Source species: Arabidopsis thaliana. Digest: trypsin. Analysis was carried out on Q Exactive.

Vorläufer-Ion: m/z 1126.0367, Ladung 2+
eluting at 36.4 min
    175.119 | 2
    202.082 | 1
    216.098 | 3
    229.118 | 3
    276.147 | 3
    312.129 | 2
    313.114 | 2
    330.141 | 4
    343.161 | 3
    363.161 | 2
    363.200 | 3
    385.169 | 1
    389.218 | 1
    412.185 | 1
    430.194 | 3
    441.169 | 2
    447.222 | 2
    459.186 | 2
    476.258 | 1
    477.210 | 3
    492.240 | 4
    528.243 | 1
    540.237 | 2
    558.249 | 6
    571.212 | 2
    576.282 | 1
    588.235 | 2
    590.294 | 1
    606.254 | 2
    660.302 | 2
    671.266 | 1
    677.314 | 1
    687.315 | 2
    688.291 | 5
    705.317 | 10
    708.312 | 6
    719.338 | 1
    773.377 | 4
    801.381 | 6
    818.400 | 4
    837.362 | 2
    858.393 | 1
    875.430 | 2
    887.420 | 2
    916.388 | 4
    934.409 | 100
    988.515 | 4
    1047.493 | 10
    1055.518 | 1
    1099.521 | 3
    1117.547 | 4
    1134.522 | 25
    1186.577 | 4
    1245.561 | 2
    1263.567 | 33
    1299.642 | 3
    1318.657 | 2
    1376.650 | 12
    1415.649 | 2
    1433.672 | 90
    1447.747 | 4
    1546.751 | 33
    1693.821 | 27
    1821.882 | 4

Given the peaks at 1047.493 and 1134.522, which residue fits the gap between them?
The spacing comes out at 87.029. That corresponds to serine (S), residue mass 87.032.

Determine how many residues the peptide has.
20 residues long.

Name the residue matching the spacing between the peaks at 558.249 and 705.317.
That is a gap of 147.068, so it matches phenylalanine (F) (residue mass 147.068).

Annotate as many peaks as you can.
y1 (175.119), y3 (363.200), y4 (492.240), y6 (708.312), y7 (837.362), y8 (934.409), y9 (1047.493), y10 (1134.522), y11 (1263.567), y12 (1376.650), y13 (1433.672), y14 (1546.751), y15 (1693.821), y16 (1821.882), b2 (229.118), b3 (343.161), b4 (430.194), b5 (558.249), b6 (705.317), b7 (818.400), b8 (875.430), b9 (988.515), b10 (1117.547), y11-H2O (1245.561), y13-H2O (1415.649), b4-H2O (412.185), b5-H2O (540.237), b6-H2O (687.315), b6-NH3 (688.291), b7-NH3 (801.381), b8-NH3 (858.393), b11-H2O (1186.577), b12-H2O (1299.642), internal NS (202.082), internal SQ (216.098), internal NSQ-H2O (312.129), internal NSQ (330.141), internal QFI (389.218), internal NSQF (477.210)

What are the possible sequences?
VENSQFIGLESIPESEESTR 99%

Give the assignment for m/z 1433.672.
The identity of the m/z 1433.672 peak is y13: the last 13 residues (GLESIPESEESTR), charge 1+.

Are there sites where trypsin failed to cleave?
None.